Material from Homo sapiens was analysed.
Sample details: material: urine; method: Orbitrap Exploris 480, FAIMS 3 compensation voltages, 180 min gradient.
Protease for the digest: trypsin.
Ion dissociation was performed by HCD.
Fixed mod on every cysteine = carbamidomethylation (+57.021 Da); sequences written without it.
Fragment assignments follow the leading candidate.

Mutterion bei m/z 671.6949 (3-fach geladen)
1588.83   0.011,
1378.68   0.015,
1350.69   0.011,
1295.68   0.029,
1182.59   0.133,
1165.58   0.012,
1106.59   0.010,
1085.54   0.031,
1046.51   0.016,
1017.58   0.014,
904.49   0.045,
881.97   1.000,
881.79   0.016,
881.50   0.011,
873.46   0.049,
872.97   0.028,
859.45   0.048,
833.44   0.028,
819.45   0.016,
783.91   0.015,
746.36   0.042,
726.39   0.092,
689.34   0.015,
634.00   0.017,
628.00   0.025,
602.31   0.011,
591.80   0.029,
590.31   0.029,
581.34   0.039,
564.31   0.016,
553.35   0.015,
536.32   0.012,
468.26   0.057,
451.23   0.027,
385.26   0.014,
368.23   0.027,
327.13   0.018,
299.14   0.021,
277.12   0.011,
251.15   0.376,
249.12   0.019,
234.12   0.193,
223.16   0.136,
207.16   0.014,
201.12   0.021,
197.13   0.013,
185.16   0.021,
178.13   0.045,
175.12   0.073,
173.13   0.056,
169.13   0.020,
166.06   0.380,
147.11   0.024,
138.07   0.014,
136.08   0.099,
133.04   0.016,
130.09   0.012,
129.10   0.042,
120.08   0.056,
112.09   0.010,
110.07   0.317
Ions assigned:
175.12  y1 +R
385.26  y3 +PL
602.31  y5 +GC
689.34  y6 +S
746.36  y7 +G
859.45  y8 +L
1085.54  y10 +PE
1182.59  y11 +P
591.80  y11^2
1295.68  y12 +L
726.39  y13^2 +R
783.91  y14^2 +D
833.44  y15^2 +V
881.97  y16^2 +P
634.00  y17^3 +H
251.15  b2 +IH
368.23  y3-NH3
872.97  y16-H2O^2
873.46  y16-NH3^2
223.16  a2
169.13  internal PV-CO
197.13  internal PV
468.26  internal PVDR
581.34  internal PVDRL
110.07  immonium H
112.09  immonium R-NH3
133.04  immonium C(cam)
Best candidate: IHPVDRLPPELGSGCPLR - firm, 99%
Modifications: only the fixed ones
Molecular formula: C88H145N27O25S
Calculated monoisotopic mass: 2012.0626 Da
Precursor error: +0.2 ppm
Share of listed intensity explained: 66%
Source protein: FRAS1-related extracellular matrix protein 2 (FREM2, Q5SZK8)
Location: 693-710
Observed mass: 2012.063 Da
Residues whose order the peaks leave open: P9-E10, G14-C15, P16-L17